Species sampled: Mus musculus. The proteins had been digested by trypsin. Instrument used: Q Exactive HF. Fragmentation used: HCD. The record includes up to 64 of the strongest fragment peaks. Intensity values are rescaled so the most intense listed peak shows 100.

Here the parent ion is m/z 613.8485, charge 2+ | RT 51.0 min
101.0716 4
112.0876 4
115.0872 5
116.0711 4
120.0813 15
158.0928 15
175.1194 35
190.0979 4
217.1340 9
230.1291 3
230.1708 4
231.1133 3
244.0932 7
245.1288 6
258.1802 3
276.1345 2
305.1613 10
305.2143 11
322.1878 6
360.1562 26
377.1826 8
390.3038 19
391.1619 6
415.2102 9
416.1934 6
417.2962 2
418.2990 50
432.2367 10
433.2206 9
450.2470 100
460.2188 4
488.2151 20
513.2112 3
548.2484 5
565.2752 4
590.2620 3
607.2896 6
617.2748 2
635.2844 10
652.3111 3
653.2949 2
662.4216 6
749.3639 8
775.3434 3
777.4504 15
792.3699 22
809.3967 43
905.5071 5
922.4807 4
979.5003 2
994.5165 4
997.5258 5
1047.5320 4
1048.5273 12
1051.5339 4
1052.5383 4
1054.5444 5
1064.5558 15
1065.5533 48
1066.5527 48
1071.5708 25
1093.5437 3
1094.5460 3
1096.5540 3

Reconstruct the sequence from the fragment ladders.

The precursor's neutral mass is 1225.682 Da, given m/z 613.8485 and charge 2+.

y ladder as read from the C-terminus, with water plus a proton (19.018) as the base:
y1 175.1194: +156.1016 = R
y2 322.1878: +147.0684 = F
y3 450.2470: +128.0592 = Q
y4 565.2752: +115.0282 = D
y6 809.3967: +244.1215 = a mass that would fit F + P, or L/I + M
Last y ion to MH+: 417.29 = L/I with the terminal +304.21

b series (read from the N-terminus; start 1.007, a proton):
b1 418.2990: +417.2917 = L/I with the terminal +304.21
b3 662.4216: +244.1226 = a mass that would fit F + P, or L/I + M
b4 777.4504: +115.0288 = D
b5 905.5071: +128.0567 = Q
Last b -> MH+ - H2O (whole peptide): 303.17 = a mass that would fit F + R

Combined: (tmtpro)-L[gap 244.1226]DQFR. These steps give only the mass of each gap. L = Leu or Ile.

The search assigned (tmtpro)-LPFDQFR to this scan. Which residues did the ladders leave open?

PF weighs 244.121, for the gap of 244.1226.
Calculated mass 1225.678 Da; observed 1225.682 Da.

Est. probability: 98%
Marked peaks:
imm(Q)	101.07
imm(R-NH3)	112.09
imm(F)	120.08
y1-NH3	158.09
y1	175.12
internal-PF-CO	217.13
internal-DQ	244.09
internal-PF	245.13
internal-QF	276.13
y2-NH3	305.16
whole tag	305.21
y2	322.19
internal-PFD	360.16
a1	390.30
internal-FDQ	391.16
b1	418.30
y3-H2O	432.24
y3-NH3	433.22
y3	450.25
internal-PFDQ	488.22
y4-NH3	548.25
y4	565.28
internal-PFDQF	635.28
b3	662.42
b4	777.45
y6-NH3	792.37
y6	809.40
b5	905.51